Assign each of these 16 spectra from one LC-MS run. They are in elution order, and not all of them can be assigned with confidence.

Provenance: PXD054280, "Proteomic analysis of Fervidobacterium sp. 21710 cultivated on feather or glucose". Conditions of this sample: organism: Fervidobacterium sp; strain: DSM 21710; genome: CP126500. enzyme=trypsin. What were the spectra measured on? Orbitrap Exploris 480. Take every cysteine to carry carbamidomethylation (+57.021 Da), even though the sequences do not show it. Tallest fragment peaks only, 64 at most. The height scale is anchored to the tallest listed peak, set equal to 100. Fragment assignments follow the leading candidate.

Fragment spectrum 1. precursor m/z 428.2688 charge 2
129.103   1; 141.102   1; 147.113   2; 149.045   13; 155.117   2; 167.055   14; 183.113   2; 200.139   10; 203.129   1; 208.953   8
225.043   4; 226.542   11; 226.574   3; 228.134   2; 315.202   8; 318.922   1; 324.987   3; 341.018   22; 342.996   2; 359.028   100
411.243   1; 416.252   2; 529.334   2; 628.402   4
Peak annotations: y1+ +K = 147.113; y3+ +PA = 315.202; y4+ +T = 416.252; y5+ +I = 529.334; y6+ +V = 628.402; b2+ +NI = 228.134; y1-H2O+ = 129.103; a2+ = 200.139
Putative peptide: NIVITPAK (confidence 90%)
Intensity explained: 14%

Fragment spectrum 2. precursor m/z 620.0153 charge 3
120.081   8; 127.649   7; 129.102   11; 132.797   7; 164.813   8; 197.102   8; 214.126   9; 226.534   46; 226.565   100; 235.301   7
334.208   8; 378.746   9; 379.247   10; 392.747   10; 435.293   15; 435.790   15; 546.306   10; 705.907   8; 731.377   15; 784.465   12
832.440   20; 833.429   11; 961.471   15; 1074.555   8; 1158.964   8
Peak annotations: y5+ = 546.306; y7+ +NA = 731.377; y8+ +T = 832.440; y9+ +E = 961.471; y10+ +I = 1074.555; b2+ +GR = 214.126; b7++ = 392.747; b2-NH3+ = 197.102; b6-H2O++ = 334.208; imm. F = 120.081
Putative peptide: GRPVKFVIETNAGNTVR (confidence 90%)
Intensity explained: 29%

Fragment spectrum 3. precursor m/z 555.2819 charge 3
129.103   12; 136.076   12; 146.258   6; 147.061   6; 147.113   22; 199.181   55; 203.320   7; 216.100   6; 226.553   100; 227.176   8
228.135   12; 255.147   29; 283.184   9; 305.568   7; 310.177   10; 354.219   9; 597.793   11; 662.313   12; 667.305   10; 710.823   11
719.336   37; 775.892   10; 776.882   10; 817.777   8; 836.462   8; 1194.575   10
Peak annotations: y1+ +K = 147.113; y2+ +Y = 310.177; y6+ = 836.462; y9+ +NDE = 1194.575; y9++ = 597.793; y10++ +E = 662.313; y11++ +N = 719.336; b2+ +LL = 227.176; y1-H2O+ = 129.103; y11-NH3++ = 710.823; a2+ = 199.181; internal LN = 228.135; imm. Y = 136.076
Putative peptide: LLNENDEEQRLYK (confidence 99%)
Intensity explained: 50%

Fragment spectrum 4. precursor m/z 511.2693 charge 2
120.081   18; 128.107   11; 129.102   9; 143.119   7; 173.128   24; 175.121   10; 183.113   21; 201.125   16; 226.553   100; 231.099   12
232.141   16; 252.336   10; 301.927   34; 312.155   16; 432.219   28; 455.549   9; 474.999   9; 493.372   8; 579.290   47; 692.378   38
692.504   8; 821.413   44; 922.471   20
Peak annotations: y1+ +R = 175.121; y2+ +G = 232.141; y4+ +AE = 432.219; y5+ +F = 579.290; y6+ +L = 692.378; y7+ +E = 821.413; y8+ +T = 922.471; b2+ +VT = 201.125; b2-H2O+ = 183.113; b3-H2O+ = 312.155; a2+ = 173.128; internal TE = 231.099; imm. F = 120.081
Putative peptide: VTELFAEGR (confidence 99%)
Intensity explained: 60%

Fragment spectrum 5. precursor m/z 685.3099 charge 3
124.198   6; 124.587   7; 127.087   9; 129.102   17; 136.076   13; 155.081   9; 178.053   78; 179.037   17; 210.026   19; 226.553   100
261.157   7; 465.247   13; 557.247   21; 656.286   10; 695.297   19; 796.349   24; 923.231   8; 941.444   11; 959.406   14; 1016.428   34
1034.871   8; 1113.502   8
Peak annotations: y3+ +GGK = 261.157; y5+ +GF = 465.247; y7+ +DD = 695.297; y8+ +T = 796.349; y9+ +Y = 959.406; y10+ +G = 1016.428; y11+ +P = 1113.502; y11++ = 557.247; b8+ = 941.444; y1-H2O+ = 129.102; imm. Y = 136.076
Putative peptide: VWKEDPDAPGYTDDGFGGK (confidence 90%)
Intensity explained: 40%

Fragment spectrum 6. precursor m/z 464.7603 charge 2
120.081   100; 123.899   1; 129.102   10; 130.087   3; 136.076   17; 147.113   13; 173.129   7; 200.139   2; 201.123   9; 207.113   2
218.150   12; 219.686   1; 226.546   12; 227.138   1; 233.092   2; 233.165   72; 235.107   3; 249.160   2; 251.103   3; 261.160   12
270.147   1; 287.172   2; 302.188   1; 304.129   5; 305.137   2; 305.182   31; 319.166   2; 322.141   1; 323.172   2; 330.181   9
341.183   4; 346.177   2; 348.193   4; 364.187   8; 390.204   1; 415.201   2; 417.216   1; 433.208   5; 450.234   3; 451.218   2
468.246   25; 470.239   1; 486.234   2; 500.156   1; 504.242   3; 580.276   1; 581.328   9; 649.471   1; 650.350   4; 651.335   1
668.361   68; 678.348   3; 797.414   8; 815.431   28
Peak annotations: y1+ +K = 147.113; y2+ +A = 218.150; y3+ +S = 305.182; y4+ +Y = 468.246; y5+ +L = 581.328; y6+ +S = 668.361; y7+ +F = 815.431; b2+ +LF = 261.160; b3+ +S = 348.193; y1-H2O+ = 129.102; y1-NH3+ = 130.087; y2-H2O+ = 200.139; y2-NH3+ = 201.123; y3-H2O+ = 287.172; y4-H2O+ = 450.234; y4-NH3+ = 451.218; y6-H2O+ = 650.350; y6-NH3+ = 651.335; y7-H2O+ = 797.414; b3-H2O+ = 330.181; a2+ = 233.165; internal FS-CO = 207.113; internal YS-H2O = 233.092; internal FS = 235.107; internal YS = 251.103; internal YSA-H2O = 304.129; internal YSA = 322.141; internal SLY-H2O = 346.177; internal SLY = 364.187; imm. F = 120.081; imm. Y = 136.076
Putative peptide: LFSLYSAK (confidence 99%)
Intensity explained: 89% | Source protein: EF-hand domain-containing protein (ENT78_06540, A0A7V4NFN0)

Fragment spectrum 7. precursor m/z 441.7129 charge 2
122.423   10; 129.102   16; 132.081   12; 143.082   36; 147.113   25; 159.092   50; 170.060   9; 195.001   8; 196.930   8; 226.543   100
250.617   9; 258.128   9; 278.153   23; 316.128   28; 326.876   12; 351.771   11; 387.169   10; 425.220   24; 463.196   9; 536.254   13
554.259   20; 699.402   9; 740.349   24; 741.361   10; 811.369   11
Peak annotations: y1+ +K = 147.113; y2+ +M = 278.153; y3+ +F = 425.220; y4+ +E = 554.259; y5+ +W = 740.349; y6+ +A = 811.369; b2+ +AA = 143.082; y1-H2O+ = 129.102; y4-H2O+ = 536.254; internal WE = 316.128; internal AWE = 387.169; internal WEF = 463.196; imm. W = 159.092
Putative peptide: AAWEFMK (confidence 99%)
Intensity explained: 58%

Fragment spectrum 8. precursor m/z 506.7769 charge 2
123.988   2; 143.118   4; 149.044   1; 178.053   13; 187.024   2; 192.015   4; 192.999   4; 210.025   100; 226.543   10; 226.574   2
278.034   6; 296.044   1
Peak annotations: a2+ = 143.118
Putative peptide: GLNAFYSIK (confidence 60%); another sequence or form (confidence 40%)

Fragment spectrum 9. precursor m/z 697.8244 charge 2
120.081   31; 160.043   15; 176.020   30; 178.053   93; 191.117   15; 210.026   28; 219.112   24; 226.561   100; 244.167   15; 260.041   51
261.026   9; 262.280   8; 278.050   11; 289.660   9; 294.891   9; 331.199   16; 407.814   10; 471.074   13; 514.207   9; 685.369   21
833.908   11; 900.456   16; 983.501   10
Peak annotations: y2+ +PK = 244.167; y3+ +S = 331.199; y6+ +PWA = 685.369; y8+ +TN = 900.456; b2+ +FA = 219.112; y9-CH4SO+ = 983.501; a2+ = 191.117; imm. F = 120.081
Putative peptide: FAEM[Oxidation]TNPWASPK (confidence 90%)
Intensity explained: 26%

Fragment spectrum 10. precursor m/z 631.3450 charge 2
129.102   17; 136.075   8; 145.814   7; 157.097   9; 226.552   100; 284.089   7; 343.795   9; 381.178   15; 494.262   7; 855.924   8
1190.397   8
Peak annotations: y3+ +SM[Oxidation]K = 381.178; y4+ +L = 494.262; b2+ +GV = 157.097; a2+ = 129.102
Putative peptide: GVLEQQLLSM[Oxidation]K (confidence 90%)
Intensity explained: 25%

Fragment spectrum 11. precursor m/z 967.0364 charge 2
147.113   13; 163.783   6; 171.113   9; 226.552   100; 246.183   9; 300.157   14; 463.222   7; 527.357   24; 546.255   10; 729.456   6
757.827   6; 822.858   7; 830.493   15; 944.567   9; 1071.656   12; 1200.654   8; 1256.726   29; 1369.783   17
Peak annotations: y1+ +K = 147.113; y2+ +V = 246.183; y5+ +PAI = 527.357; y7+ +TT = 729.456; y8+ +T = 830.493; y10+ +QI = 1071.656; y12+ +GQ = 1256.726; y13+ +I = 1369.783; b2+ +LG = 171.113; b3+ +E = 300.157; b4+ +Y = 463.222; b5-H2O+ = 546.255
Putative peptide: LGEYTIGQQITTTPAIVK (confidence 99%)
Intensity explained: 55%

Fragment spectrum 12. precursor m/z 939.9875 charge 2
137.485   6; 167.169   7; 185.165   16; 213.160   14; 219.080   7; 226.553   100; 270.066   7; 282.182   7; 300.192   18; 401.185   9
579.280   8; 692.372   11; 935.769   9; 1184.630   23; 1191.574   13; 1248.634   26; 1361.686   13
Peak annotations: y5+ = 579.280; y6+ +L = 692.372; y13+ = 1248.634; y14+ +L = 1361.686; b2+ +IV = 213.160; b3+ +S = 300.192; y13-CH4SO+ = 1184.630; b3-H2O+ = 282.182; a2+ = 185.165
Putative peptide: IVSMSLGGSGAQVLM[Oxidation]DAVK (confidence 90%)
Intensity explained: 46%

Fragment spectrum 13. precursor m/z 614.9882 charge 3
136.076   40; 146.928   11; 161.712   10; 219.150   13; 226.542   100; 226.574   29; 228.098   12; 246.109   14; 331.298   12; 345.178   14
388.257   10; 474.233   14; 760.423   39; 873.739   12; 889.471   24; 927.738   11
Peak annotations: y3+ +IQK = 388.257; y7+ = 760.423; y8+ +E = 889.471; b3+ +SSA = 246.109; b4+ +V = 345.178; b3-H2O+ = 228.098; b5-H2O+ = 474.233; imm. Y = 136.076
Putative peptide: SSAVFVSYIEGDSIIQK (confidence 90%)
Intensity explained: 46%

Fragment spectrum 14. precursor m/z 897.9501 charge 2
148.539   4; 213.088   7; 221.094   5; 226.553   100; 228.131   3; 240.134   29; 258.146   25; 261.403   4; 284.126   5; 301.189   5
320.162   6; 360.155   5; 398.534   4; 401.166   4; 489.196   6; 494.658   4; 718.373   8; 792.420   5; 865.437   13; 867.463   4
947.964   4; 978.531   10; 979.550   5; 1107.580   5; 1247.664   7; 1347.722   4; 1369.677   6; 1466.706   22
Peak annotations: y6+ = 718.373; y7+ +F = 865.437; y8+ +L = 978.531; y9+ +E = 1107.580; y11+ +DF = 1369.677; y12+ +P = 1466.706; b3+ +GSI = 258.146; b3-H2O+ = 240.134; internal APD = 284.126; internal PDF = 360.155; internal PDFE = 489.196
Putative peptide: GSIAPDFELFDTNLQK (confidence 90%)
Intensity explained: 43% | Source protein: Alkyl hydroperoxide reductase (ENT72_08335, A0A172T262)

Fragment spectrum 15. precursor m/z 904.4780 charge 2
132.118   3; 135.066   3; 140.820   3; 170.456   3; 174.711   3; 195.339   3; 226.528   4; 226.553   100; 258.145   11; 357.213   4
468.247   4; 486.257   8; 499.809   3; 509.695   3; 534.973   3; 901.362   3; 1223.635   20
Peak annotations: y10+ = 1223.635; b3+ +TGV = 258.145; b4+ +V = 357.213; b5+ +E = 486.257; b5-H2O+ = 468.247
Putative peptide: TGVVEVPQEEFFSVLK (confidence 90%)
Intensity explained: 26%

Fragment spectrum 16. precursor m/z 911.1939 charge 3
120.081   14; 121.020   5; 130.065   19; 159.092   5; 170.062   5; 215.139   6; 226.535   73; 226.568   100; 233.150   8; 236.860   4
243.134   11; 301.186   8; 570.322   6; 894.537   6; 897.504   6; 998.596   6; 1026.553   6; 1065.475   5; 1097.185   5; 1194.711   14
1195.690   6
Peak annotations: y3+ +PGK = 301.186; y10+ = 998.596; y12+ +PV = 1194.711; y23++ = 1195.690; b2+ +EL = 243.134; b9+ = 1026.553; y9-NH3+ = 894.537; a2+ = 215.139; imm. F = 120.081
Putative peptide: ELVPQNVVFIVVAEPVSLALLEAPGK (confidence 60%); another sequence or form (confidence 40%)